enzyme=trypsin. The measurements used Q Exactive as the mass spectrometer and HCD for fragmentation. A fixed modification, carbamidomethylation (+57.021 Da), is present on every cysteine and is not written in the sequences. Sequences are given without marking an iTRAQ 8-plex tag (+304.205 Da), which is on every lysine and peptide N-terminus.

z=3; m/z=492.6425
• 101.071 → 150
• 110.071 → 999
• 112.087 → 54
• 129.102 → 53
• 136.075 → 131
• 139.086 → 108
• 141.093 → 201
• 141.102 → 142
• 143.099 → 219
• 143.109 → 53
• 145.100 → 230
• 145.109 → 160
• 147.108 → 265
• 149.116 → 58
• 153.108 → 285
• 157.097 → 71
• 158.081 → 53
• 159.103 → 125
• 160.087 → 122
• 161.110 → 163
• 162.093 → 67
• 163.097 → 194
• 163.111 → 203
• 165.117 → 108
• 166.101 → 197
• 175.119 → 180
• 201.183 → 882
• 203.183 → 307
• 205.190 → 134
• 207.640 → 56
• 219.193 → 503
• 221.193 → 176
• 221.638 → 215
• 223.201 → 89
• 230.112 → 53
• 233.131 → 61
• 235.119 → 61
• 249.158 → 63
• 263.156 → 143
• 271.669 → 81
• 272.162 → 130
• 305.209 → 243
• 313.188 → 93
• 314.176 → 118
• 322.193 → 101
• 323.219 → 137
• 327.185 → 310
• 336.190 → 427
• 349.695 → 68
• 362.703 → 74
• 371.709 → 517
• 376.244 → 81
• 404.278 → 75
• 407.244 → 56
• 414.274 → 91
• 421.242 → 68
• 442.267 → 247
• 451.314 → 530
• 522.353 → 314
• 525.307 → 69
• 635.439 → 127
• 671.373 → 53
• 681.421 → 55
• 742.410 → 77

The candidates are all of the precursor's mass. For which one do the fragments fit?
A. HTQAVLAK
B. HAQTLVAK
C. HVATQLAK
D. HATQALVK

A, peptide HTQAVLAK.

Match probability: 0.99
Fragment annotation: 101.071 [immonium Q]; 110.071 [immonium H]; 221.638 [b1^2]; 263.156 [b2-H2O^2]; 272.162 [b2^2]; 305.209 [tag ion]; 327.185 [b3-H2O^2]; 336.190 [b3^2]; 362.703 [b4-H2O^2]; 371.709 [b4^2]; 414.274 [a1]; 421.242 [b5^2]; 442.267 [b1]; 451.314 [y1]; 522.353 [y2]; 525.307 [b2-H2O]; 635.439 [y3]; 671.373 [b3]; 742.410 [b4]